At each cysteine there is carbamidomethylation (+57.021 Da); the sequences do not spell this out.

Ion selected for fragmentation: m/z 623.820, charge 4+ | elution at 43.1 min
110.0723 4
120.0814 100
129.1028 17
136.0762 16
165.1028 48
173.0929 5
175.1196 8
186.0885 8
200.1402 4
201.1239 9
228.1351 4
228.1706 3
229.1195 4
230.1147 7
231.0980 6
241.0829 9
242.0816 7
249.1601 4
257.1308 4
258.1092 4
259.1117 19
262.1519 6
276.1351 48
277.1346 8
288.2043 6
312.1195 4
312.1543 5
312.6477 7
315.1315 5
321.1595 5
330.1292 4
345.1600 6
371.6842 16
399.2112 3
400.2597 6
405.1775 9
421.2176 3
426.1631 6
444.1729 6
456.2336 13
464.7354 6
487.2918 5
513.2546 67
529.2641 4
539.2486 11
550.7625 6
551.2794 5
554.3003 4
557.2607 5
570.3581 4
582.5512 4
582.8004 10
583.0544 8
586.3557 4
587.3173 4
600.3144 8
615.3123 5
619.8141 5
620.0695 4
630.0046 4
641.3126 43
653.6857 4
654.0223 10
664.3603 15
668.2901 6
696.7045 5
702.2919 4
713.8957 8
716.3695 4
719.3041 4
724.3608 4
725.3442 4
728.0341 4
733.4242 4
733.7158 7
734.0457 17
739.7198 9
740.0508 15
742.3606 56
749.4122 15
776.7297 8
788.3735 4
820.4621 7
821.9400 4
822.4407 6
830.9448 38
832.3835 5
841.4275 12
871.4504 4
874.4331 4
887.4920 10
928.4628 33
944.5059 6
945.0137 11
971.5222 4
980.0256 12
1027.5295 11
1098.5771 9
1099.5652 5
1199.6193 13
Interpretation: FQEEANIYAVKTAVSVTQGGHSR
Match confidence: very strong, 99%
Also possible: none
Elemental formula: C108H170N32O36; Calculated monoisotopic mass: 2491.2455 Da; Cleavages seen: 21 of 22; Observed mass: 2491.251 Da; Stretches of unproven order: F1-Q2
Peak annotations: 110.07 (imm. H) | 120.08 (imm. F) | 136.08 (imm. Y) | 173.09 (internal TA) | 175.12 (y1) | 186.09 (internal AN) | 200.14 (internal NI-CO) | 201.12 (internal VT) | 228.14 (internal NI) | 228.17 (internal VK) | 230.11 (internal TQ) | 257.13 (y5++) | 258.11 (internal QE) | 259.11 (b2-NH3) | 262.15 (y2) | 276.14 (b2) | 312.12 (internal EEA-H2O) | 312.15 (y6-H2O++) | 312.65 (y6-NH3++) | 315.13 (internal EAN) | 321.16 (y6++) | 330.13 (internal EEA) | 371.68 (y7++) | 399.21 (y3) | 400.26 (internal AVKT) | 405.18 (b3) | 421.22 (y8++) | 444.17 (internal EEAN) | 456.23 (y4) | 464.74 (y9++) | 513.25 (y5) | 554.30 (y16+++) | 600.31 (y12++) | 630.00 (y18+++) | 641.31 (y6) | 653.69 (y19+++) | 654.02 (y19+++ iso1) | 664.36 (y13++) | 696.70 (y20+++) | 713.90 (y14++) | 719.30 (b6) | 725.34 (y7-NH3) | 739.72 (y21+++) | 740.05 (y21+++ iso1) | 742.36 (y7) | 749.41 (y15++) | 821.94 (y16-H2O++) | 822.44 (y16-NH3++) | 830.94 (y16++) | 832.38 (b7) | 841.43 (y8) | 887.49 (y17++) | 928.46 (y9) | 944.51 (y18++) | 945.01 (y18++ iso1) | 971.52 (y19-NH3++) | 980.03 (y19++) | 1027.53 (y10) | 1098.58 (y11) | 1199.62 (y12)

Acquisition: The specimen is from Homo sapiens. Enzymatic digestion was performed using trypsin. Fragmentation mode: HCD.